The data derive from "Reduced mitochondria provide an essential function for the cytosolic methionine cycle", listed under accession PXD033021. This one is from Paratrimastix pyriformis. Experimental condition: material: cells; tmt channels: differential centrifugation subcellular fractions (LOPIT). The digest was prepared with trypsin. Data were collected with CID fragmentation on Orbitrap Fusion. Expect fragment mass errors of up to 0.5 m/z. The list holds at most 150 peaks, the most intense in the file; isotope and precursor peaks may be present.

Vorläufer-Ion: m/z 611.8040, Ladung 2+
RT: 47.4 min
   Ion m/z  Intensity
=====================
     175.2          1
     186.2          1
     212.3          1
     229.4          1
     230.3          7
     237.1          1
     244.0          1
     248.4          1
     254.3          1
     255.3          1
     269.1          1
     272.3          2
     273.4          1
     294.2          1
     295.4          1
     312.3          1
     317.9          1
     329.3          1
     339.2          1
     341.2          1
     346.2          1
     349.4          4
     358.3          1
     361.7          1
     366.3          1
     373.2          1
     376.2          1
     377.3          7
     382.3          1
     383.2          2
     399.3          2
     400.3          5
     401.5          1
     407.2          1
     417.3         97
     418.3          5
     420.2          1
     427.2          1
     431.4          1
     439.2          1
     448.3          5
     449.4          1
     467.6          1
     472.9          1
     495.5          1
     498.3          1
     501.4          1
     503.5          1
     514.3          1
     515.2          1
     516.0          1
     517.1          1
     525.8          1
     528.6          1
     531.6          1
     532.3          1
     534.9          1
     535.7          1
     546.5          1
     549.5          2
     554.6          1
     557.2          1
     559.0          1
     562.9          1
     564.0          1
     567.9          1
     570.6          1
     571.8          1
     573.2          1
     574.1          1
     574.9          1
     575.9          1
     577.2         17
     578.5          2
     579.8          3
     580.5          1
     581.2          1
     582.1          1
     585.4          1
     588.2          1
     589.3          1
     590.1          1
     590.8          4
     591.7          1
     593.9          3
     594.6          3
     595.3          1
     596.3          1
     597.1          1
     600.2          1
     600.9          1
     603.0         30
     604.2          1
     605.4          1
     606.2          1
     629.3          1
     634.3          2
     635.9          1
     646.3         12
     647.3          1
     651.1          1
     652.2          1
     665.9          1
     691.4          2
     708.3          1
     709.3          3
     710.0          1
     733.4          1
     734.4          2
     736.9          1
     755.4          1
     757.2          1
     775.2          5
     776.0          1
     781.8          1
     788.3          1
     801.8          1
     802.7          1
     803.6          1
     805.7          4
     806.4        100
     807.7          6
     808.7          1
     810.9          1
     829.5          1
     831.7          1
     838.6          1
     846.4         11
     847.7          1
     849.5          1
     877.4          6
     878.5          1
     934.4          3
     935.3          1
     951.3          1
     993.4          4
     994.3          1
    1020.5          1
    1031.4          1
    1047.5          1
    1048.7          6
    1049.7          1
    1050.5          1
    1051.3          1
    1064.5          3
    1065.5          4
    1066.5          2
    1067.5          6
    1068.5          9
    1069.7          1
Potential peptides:
#1 (tmt)-FAEGGDAGNR (confident, 99%)
Elemental formula: C48[13C]4H80N15[15N]O18 | Precursor error: -0.5 ppm | Matched intensity: 68% | Bond coverage: 7 of 9 | Protein match: Multisubstrate pseudouridine synthase 7 (PAPYR_1242, A0ABQ8USG0) | Residues: 864-873 | Measured neutral mass: 1221.593 Da | Stretches of unproven order: G4-D6
Labelled peaks:
349.4 → a1+
377.3 → b1+
400.3 → y4-NH3+
417.3 → y4+
418.3 → y4+ M+1
448.3 → b2+
449.4 → b2+ M+1
577.2 → b3+
603.0 → parent-H2O++
646.3 → y7+
647.3 → y7+ M+1
806.4 → b6+
846.4 → y9+
877.4 → b7+
878.5 → b7+ M+1
934.4 → b8+
935.3 → b8+ M+1
1048.7 → b9+
1049.7 → b9+ M+1